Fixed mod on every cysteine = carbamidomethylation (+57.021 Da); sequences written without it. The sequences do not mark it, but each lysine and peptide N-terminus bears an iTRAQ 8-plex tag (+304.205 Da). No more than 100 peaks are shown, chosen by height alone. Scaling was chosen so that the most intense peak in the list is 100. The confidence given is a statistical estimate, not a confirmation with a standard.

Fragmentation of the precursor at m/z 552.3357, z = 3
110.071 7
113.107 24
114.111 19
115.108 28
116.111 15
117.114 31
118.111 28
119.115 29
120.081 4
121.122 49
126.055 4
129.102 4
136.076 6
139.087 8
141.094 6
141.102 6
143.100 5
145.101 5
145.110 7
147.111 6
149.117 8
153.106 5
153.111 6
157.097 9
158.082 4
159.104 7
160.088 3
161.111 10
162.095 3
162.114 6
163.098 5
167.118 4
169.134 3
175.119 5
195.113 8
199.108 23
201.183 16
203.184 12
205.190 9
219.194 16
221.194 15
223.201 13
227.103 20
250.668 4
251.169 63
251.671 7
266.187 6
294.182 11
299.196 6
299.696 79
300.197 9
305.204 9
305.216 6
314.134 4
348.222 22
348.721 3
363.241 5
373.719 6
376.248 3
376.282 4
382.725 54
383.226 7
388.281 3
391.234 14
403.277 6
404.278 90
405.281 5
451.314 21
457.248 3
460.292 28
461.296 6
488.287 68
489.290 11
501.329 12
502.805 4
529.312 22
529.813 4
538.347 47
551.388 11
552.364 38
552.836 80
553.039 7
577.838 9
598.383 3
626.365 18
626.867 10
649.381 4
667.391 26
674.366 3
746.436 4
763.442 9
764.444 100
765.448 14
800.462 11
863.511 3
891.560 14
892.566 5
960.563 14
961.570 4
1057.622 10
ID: VPPPPVPESK (near certain)
Mods: only the fixed ones | Elemental formula: C63[13C]14H127N17[15N]2O20 | Theoretical neutral mass: 1653.9915 Da | Precursor error: -3.8 ppm | Backbone bonds with an ion: 9 of 9 | Precursor neutral mass: 1653.985 Da | Order taken from the database: none
Fragment ions: y1 at 451.314, y2 at 538.347, y3 at 667.391, y4 at 764.444, y4++ at 382.725, y5 at 863.511, y6 at 960.563, y7 at 1057.622, y7++ at 529.312, y8++ at 577.838, y9++ at 626.365, b1 at 404.278, b2 at 501.329, b3 at 598.383, b6 at 891.560, y3-H2O at 649.381, y4-H2O at 746.436, y4-H2O++ at 373.719, a1 at 376.282, internal PP-CO at 167.118, internal PP at 195.113, internal PE-CO at 199.108, internal PE at 227.103, internal PPV at 294.182, internal PES at 314.134, internal PPPV at 391.234, internal PPPPV at 488.287, whole tag at 305.216, reporter ion at 113.107, reporter ion at 114.111, reporter ion at 115.108, reporter ion at 116.111, reporter ion at 117.114, reporter ion at 118.111, reporter ion at 119.115, reporter ion at 121.122, y4++ iso1 at 383.226, b1 iso1 at 405.281, internal PPPPV iso1 at 489.290, y7++ iso1 at 529.813, y9++ iso1 at 626.867, y4 iso1 at 765.448, b6 iso1 at 892.566, y6 iso1 at 961.570

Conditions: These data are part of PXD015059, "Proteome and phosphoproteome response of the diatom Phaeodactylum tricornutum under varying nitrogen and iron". The sample was taken from Phaeodactylum tricornutum. Sample details: material: cells; fraction: fraction 3. The instrument used was LTQ Orbitrap Velos.